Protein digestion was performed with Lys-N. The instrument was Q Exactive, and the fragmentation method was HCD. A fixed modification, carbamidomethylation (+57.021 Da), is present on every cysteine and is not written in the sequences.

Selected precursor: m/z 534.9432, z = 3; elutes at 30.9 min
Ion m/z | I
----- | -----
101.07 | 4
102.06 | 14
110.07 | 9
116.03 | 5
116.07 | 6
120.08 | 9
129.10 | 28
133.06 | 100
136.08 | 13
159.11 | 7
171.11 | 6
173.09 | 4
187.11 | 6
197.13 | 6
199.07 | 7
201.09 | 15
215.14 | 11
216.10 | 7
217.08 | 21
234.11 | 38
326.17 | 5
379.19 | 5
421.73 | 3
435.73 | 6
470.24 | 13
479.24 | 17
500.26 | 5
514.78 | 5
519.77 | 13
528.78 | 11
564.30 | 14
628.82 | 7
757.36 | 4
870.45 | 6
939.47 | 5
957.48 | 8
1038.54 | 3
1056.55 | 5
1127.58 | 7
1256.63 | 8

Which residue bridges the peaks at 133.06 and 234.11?
They sit 101.05 apart, and that matches threonine (T) (residue mass 101.05).

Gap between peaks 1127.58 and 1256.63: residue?
The separation is 129.05, consistent with glutamate (E) at residue mass 129.04.

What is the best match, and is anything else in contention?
{"KAYHEQLSVAEITN": "secure"}

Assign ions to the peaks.
101.07 (Q immonium); 102.06 (E immonium); 110.07 (H immonium); 116.03 (y1-NH3); 133.06 (y1); 136.08 (Y immonium); 159.11 (int. SV-CO); 171.11 (int. VA); 173.09 (int. AE-CO); 187.11 (int. SV); 197.13 (int. IT-H2O); 201.09 (int. AE); 215.14 (int. IT); 216.10 (y2-H2O); 217.08 (y2-NH3); 234.11 (y2); 379.19 (b6 2+); 435.73 (b7 2+); 470.24 (b8-H2O 2+); 479.24 (b8 2+); 500.26 (b4); 519.77 (b9-H2O 2+); 528.78 (b9 2+); 564.30 (b10 2+); 628.82 (b11 2+); 757.36 (b6); 870.45 (b7); 939.47 (b8-H2O); 957.48 (b8); 1038.54 (b9-H2O); 1056.55 (b9); 1127.58 (b10); 1256.63 (b11)

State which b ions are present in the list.
b4, b6, b7, b8, b9, b10 and b11.

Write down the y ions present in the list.
y1 and y2.

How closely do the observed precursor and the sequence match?
The calculated m/z is 534.9423, so the error is +1.8 ppm.

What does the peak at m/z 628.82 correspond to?
At m/z 628.82: b11 2+, corresponding to the first 11 residues (KAYHEQLSVAE), charge 2+.